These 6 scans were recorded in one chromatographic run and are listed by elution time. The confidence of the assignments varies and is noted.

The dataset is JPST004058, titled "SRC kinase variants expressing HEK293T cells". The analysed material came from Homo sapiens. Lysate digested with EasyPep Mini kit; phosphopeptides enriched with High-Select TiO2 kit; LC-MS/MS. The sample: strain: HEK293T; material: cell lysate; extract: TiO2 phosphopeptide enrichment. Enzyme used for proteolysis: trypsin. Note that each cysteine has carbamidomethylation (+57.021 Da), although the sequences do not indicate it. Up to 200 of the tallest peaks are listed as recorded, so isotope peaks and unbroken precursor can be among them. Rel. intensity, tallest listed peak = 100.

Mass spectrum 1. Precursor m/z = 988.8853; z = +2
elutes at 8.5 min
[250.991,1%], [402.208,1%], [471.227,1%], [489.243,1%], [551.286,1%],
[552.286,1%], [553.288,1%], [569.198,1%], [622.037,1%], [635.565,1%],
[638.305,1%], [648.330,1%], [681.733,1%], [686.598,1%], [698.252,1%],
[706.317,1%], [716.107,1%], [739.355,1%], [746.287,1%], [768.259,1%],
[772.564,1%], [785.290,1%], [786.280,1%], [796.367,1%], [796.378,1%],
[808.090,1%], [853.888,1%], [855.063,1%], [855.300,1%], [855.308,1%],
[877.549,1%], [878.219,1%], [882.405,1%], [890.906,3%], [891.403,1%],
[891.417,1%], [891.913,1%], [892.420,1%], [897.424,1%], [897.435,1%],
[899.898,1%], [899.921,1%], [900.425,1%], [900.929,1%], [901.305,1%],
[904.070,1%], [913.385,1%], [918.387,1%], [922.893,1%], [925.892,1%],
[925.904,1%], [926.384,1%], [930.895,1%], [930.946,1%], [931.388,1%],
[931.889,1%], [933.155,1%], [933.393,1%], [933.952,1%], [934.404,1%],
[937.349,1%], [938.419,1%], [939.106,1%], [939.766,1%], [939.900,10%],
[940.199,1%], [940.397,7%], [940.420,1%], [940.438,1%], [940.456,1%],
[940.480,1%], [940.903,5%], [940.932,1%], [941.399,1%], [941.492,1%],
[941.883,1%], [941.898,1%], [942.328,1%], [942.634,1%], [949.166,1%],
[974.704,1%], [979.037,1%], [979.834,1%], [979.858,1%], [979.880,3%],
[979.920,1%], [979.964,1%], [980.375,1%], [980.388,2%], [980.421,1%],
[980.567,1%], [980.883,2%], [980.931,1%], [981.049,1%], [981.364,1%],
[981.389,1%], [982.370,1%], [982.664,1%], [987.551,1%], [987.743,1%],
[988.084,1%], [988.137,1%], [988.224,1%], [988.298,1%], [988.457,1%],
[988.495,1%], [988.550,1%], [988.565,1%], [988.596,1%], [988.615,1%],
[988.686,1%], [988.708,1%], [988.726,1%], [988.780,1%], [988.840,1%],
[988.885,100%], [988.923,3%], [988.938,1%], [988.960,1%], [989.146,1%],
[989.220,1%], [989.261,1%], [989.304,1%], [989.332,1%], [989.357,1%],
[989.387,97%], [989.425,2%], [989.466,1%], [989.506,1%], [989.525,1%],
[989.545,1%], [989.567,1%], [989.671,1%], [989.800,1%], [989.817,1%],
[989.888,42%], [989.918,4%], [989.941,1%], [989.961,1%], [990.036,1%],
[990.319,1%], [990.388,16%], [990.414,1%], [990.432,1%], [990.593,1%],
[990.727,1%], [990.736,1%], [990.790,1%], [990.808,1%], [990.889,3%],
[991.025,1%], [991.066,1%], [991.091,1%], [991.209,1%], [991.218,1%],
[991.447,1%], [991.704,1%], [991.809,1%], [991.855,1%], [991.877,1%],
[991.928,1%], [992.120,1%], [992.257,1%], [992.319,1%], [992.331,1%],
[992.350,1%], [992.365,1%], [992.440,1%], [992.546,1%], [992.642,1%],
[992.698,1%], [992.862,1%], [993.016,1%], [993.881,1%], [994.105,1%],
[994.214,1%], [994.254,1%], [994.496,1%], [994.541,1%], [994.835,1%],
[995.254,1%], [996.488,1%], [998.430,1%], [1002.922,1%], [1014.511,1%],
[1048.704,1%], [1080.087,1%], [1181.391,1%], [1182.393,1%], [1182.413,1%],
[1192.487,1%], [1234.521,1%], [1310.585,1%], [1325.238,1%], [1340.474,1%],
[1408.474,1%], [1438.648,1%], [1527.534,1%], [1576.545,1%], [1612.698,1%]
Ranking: {"S[Phospho]RTGSESS[Phospho]QTGTSTTSSR": "40%", "SRTGS[Phospho]ESS[Phospho]QTGTSTTSSR": "30%", "SRT[Phospho]GSESS[Phospho]QTGTSTTSSR": "10%"}
Too few site-determining ions to place the modification firmly.
Fragment matches, assuming the first: 551.286 y5, 638.305 y6, 739.355 y7, 796.378 y8, 897.424 y9, 1192.487 y11, 569.198 b5, 698.252 b6, 785.290 b7, 1181.391 b10, 1527.534 b14, 1310.585 y13-H3PO4, 471.227 b5-H3PO4, 768.259 b7-NH3, 1408.474 b13-H2O, 939.900 prec-H3PO4++, 979.880 prec-H2O++, 988.885 prec++, 402.208 int(RTGS), 940.397 prec-H3PO4++ isotope, 980.375 prec-H2O++ isotope

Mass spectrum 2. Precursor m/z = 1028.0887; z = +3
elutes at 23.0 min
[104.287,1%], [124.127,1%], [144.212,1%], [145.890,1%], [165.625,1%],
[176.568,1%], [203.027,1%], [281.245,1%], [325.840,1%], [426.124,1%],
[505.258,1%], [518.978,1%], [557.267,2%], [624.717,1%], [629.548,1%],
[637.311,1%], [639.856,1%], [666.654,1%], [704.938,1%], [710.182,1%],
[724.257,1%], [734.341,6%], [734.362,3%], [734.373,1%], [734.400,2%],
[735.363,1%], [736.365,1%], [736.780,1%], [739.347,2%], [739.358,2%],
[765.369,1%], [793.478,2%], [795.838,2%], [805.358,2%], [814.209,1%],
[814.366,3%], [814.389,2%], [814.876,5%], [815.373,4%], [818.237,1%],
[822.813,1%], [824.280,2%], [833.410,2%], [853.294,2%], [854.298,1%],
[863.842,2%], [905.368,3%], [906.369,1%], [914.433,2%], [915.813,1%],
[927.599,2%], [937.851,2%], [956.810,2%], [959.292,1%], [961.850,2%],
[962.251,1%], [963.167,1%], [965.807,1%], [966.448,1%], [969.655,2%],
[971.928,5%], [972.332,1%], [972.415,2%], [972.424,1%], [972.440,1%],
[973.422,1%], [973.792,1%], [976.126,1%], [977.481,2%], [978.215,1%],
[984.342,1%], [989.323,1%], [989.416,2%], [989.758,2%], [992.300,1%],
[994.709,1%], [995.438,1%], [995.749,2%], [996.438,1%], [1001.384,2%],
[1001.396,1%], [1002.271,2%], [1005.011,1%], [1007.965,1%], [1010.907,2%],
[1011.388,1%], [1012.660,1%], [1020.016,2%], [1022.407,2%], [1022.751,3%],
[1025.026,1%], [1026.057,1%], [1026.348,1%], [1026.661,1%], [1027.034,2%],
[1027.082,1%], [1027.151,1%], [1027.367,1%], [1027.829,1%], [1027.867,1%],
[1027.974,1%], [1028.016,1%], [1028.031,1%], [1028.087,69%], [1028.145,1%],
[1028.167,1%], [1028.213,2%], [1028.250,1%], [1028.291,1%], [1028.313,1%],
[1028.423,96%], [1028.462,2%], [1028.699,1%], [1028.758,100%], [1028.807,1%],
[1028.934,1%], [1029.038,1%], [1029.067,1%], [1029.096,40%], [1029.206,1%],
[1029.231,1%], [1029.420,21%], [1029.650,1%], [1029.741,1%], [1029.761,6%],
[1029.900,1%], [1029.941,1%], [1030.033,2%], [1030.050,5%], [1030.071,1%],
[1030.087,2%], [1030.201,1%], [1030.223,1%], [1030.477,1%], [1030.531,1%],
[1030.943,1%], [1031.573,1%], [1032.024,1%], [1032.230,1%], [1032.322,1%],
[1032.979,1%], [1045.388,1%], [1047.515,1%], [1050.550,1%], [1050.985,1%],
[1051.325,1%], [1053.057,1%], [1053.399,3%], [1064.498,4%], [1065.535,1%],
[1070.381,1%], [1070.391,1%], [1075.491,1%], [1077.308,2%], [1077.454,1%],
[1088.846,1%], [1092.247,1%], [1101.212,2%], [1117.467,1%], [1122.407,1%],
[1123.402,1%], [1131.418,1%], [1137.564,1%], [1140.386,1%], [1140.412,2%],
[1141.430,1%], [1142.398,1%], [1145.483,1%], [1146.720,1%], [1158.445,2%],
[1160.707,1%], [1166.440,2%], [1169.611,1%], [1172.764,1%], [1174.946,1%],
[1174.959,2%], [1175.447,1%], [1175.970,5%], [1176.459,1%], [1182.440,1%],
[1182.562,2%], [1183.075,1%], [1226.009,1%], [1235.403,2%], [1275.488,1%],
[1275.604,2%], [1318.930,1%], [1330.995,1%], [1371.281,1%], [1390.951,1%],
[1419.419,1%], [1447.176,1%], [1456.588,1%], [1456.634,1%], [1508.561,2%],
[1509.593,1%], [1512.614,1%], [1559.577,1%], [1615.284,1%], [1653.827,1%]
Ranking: {"EDKS[Phospho]PSEESAPTTS[Phospho]PESVSGSVPSSGSSGR": "50%", "EDKS[Phospho]PSEESAPTTSPES[Phospho]VSGSVPSSGSSGR": "15%", "EDKS[Phospho]PSEESAPTT[Phospho]SPESVSGSVPSSGSSGR": "5%", "EDKSPS[Phospho]EESAPTTS[Phospho]PESVSGSVPSSGSSGR": "5%"}
Too few site-determining ions to place the modification firmly.
Fragment matches, assuming the first: 734.341 y8, 833.410 y9, 1064.498 y12, 971.928 y20++, 724.257 b6, 853.294 b7, 1140.412 b10, 1053.399 b19++, 1174.959 b22++, 1122.407 b10-H2O, 1166.440 b22-NH3++, 995.438 prec-H3PO4+++, 1022.407 prec-NH3+++, 1028.087 prec+++, 854.298 b7 isotope, 972.424 y20++ isotope, 1123.402 b10-H2O isotope

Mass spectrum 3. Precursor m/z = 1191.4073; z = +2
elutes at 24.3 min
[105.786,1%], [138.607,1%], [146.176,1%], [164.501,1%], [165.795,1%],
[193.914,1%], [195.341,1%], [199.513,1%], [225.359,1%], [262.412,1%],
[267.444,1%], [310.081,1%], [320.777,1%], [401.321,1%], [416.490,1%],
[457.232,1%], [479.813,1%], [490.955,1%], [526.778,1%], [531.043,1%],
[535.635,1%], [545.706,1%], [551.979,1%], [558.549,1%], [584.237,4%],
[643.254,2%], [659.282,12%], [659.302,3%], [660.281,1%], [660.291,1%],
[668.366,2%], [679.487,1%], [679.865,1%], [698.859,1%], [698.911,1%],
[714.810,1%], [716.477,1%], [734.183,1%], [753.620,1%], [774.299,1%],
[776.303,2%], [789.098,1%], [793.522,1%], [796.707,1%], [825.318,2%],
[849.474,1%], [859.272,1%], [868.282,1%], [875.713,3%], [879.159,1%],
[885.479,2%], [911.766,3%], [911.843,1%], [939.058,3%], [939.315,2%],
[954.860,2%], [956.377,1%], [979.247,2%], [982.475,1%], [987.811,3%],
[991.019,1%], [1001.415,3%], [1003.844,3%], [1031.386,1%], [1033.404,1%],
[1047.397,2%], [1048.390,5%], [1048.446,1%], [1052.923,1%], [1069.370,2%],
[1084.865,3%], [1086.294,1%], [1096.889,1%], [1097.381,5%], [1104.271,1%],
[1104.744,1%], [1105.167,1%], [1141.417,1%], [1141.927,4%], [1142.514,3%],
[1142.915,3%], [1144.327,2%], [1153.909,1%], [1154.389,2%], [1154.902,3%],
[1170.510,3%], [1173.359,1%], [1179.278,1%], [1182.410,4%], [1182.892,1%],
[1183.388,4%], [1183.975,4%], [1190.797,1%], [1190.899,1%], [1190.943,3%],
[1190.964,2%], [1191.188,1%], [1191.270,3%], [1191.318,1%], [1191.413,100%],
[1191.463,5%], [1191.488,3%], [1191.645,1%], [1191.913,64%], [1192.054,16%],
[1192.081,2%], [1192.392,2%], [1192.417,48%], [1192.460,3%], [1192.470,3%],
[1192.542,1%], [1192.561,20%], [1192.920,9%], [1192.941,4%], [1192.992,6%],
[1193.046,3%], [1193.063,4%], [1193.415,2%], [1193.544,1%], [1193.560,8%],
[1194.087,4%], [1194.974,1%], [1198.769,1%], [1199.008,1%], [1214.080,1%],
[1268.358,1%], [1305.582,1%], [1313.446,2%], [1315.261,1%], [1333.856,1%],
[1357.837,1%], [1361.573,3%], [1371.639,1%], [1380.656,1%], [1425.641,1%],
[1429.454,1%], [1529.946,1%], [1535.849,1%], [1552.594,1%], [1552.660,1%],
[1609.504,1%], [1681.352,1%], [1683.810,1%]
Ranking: {"RVSADS[Phospho]EEDS[Phospho]DEQDPGQWDG": "60%", "RVS[Phospho]ADSEEDS[Phospho]DEQDPGQWDG": "25%"}
Too few site-determining ions to place the modification firmly.
Protein: WASP homolog-associated protein with actin, membranes and microtubules (WHAMM, Q8TF30)
Fragment matches, assuming the first: 659.282 y6, 774.299 y7, 1031.386 y9, 1313.446 y11, 825.318 b7, 1069.370 b9, 939.315 b16++, 1153.909 b19++, 1047.397 b18-H3PO4++, 1182.410 prec-H2O++, 1182.892 prec-NH3++, 1191.413 prec++, 660.281 y6 isotope, 660.291 y6 isotope

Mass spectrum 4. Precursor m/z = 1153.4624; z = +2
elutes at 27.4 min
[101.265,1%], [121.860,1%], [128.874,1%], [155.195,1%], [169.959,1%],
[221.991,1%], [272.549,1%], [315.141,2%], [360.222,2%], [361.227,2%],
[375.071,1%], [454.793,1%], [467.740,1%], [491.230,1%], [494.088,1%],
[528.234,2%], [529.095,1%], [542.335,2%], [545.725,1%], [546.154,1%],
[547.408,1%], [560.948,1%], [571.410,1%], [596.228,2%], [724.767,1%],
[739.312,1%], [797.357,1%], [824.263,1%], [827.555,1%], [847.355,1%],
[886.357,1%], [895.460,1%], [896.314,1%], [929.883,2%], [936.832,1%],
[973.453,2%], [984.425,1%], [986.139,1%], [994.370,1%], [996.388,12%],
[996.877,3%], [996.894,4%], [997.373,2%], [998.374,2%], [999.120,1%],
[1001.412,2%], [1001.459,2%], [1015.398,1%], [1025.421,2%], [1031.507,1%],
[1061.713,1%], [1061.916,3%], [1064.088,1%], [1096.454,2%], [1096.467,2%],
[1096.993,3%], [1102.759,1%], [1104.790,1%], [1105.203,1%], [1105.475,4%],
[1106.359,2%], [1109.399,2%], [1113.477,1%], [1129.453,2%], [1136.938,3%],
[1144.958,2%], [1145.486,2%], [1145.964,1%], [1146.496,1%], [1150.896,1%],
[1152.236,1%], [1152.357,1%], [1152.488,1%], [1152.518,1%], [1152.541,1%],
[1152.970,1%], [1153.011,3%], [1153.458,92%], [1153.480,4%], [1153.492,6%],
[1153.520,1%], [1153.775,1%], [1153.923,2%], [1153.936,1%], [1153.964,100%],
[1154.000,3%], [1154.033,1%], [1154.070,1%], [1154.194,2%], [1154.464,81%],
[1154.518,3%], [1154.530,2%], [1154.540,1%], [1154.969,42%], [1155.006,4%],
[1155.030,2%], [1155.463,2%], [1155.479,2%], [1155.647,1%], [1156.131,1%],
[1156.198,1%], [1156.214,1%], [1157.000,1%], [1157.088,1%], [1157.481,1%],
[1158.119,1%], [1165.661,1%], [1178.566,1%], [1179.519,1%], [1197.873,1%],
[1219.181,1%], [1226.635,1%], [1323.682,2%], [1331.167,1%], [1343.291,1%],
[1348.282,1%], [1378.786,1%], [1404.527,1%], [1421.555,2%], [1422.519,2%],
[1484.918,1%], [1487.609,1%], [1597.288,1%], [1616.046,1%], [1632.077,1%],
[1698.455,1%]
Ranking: {"WQPDTEEEYEDSS[Phospho]GNVVNK": "75%", "WQPDTEEEY[Phospho]EDSSGNVVNK": "10%", "WQPDTEEEYEDS[Phospho]SGNVVNK": "5%"}
Too few site-determining ions to place the modification firmly.
Protein: Splicing factor 3A subunit 3 (SF3A3, Q12874)
Fragment matches, assuming the first: 360.222 y3, 797.357 y7, 996.388 y17++, 315.141 b2, 886.357 b7, 1015.398 b8, 1422.519 b11, 739.312 b6-H2O, 1404.527 b11-H2O, 1144.958 prec-NH3++, 1153.458 prec++, 996.894 y17++ isotope

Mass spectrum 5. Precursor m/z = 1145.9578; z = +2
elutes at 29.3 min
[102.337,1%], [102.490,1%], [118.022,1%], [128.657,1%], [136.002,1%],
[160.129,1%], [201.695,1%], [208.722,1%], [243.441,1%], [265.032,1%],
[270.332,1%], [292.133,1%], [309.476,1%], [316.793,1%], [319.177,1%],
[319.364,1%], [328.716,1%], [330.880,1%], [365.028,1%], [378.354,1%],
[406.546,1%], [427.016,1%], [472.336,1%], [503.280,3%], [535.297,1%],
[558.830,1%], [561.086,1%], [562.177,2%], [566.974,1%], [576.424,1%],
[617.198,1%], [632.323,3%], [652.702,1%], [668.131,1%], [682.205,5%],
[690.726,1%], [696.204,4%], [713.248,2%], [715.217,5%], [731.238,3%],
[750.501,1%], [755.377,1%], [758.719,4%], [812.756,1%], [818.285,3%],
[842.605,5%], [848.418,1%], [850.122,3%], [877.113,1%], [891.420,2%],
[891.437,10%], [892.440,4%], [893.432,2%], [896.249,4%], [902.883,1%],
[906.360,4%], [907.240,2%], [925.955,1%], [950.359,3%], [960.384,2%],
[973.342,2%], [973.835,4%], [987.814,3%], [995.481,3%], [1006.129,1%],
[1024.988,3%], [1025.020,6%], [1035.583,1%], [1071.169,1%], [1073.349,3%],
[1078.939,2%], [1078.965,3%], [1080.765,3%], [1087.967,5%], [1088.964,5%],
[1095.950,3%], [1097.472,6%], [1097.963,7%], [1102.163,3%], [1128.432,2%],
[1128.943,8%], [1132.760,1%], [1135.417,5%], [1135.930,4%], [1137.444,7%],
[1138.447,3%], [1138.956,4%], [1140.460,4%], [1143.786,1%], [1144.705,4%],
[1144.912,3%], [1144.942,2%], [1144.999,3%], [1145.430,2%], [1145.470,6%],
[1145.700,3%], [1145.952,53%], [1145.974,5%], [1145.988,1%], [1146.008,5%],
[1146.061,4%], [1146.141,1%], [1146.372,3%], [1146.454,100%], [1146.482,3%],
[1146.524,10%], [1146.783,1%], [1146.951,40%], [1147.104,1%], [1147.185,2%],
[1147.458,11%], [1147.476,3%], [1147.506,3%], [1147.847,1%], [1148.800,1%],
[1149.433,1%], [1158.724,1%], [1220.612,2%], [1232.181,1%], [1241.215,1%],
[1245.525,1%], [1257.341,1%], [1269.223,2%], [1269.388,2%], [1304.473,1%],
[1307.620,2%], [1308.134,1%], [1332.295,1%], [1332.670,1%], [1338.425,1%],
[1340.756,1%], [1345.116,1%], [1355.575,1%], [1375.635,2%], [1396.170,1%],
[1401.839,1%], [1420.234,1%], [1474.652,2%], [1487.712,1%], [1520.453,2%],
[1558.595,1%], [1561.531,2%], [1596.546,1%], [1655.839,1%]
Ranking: {"ENEDENSSS[Phospho]TNLCVEDLQK": "40%", "ENEDENSS[Phospho]STNLCVEDLQK": "35%", "ENEDENSSST[Phospho]NLCVEDLQK": "15%"}
Too few site-determining ions to place the modification firmly.
Protein: Lymphoid-specific helicase (HELLS, Q9NRZ9)
Fragment matches, assuming the first: 503.280 y4, 632.323 y5, 891.420 y7, 617.198 b5, 731.238 b6, 818.285 b7, 1375.635 y12-H3PO4, 713.248 b6-H2O, 1269.388 b11-H2O, 1137.444 prec-NH3++, 1145.952 prec++

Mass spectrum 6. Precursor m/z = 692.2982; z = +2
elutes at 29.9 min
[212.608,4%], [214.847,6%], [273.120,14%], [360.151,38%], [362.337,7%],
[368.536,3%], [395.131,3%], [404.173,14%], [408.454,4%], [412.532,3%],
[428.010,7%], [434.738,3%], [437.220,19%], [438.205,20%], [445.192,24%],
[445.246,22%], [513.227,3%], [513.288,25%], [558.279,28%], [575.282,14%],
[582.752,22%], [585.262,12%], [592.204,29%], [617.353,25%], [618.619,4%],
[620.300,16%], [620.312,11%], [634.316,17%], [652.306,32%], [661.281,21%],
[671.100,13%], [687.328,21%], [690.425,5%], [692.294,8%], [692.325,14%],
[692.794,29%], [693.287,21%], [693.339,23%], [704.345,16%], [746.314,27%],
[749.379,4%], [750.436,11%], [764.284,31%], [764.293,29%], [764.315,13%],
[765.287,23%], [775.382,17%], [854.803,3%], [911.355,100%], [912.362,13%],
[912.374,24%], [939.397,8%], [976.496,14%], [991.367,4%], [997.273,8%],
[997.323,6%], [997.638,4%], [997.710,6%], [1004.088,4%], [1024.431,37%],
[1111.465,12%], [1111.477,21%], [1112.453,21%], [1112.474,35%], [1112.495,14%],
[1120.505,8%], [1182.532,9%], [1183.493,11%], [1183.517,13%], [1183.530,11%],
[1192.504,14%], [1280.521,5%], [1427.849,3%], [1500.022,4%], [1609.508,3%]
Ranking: {"NSASLFTASDY[Phospho]K": "90%"}
Molecular formula: C57H87N14O24P; Monoisotopic mass: 1382.5755 Da; Share of listed intensity explained: 29%; Protein: Mortality factor 4-like protein 2 (MORF4L2, Q15014)
Fragment matches: 592.204 y4, 764.284 y6, 911.355 y7, 1024.431 y8, 1111.465 y9, 273.120 b3, 360.151 b4, 620.300 b6, 582.752 y10-H2O++, 692.294 prec++, 765.287 y6 isotope, 912.362 y7 isotope